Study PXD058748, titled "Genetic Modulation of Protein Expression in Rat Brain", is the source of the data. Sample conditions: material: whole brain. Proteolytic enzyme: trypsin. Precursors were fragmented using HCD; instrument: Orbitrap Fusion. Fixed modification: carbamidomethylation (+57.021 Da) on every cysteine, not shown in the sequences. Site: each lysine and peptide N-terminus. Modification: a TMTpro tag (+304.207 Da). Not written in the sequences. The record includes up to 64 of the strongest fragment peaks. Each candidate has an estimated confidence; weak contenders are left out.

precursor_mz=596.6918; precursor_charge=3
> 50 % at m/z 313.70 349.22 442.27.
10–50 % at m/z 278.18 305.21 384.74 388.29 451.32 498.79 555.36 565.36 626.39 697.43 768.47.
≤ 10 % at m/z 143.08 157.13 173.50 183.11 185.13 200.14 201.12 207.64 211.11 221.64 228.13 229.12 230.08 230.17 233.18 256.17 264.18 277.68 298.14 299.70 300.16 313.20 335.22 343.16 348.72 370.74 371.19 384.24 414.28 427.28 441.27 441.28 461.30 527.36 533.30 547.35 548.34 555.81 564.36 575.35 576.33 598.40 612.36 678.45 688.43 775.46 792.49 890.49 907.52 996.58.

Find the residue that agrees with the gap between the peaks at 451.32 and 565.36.
Measured gap 114.04 versus residue mass 114.04: a match to asparagine (N).

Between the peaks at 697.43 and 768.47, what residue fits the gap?
With a residue mass of 71.04, alanine (A) matches the gap of 71.04.

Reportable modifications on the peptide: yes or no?
No modification to report.

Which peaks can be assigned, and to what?
143.08: int. AA, 157.13: int. LA-28, 185.13: int. LA, 200.14: int. NL-28, 201.12: int. LD-28, 221.64: b1(2+), 228.13: int. NL, 229.12: int. LD, 230.08: int. DN, 256.17: int. LAA, 278.18: b2(2+), 300.16: int. ALD, 305.21: tag ion, 313.70: b3(2+), 343.16: int. LDN, 349.22: b4(2+), 371.19: int. AALD, 384.74: b5(2+), 414.28: a1, 441.28: b6(2+), 442.27: b1, 451.32: y1, 498.79: b7(2+), 527.36: a2, 547.35: y2-18, 548.34: y2-17, 555.36: b2, 555.81: b8(2+), 565.36: y2, 598.40: a3, 612.36: b9(2+), 626.39: b3, 678.45: y3, 697.43: b4, 768.47: b5, 775.46: y4-17, 792.49: y4, 890.49: y5-17, 907.52: y5, 996.58: b7

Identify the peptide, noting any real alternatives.
HLAAALDNLNK
Reliability: high, 99%
Next best: none in contention

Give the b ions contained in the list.
b1, b2, b3, b4, b5, b6, b7, b8 and b9.

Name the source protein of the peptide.
WASH complex subunit 5 (Washc5, A0A8I6AFP0), residues 975 to 985 (shared; other genes: 1).

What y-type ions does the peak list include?
y1, y2, y3, y4 and y5.

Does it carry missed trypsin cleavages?
No site was missed.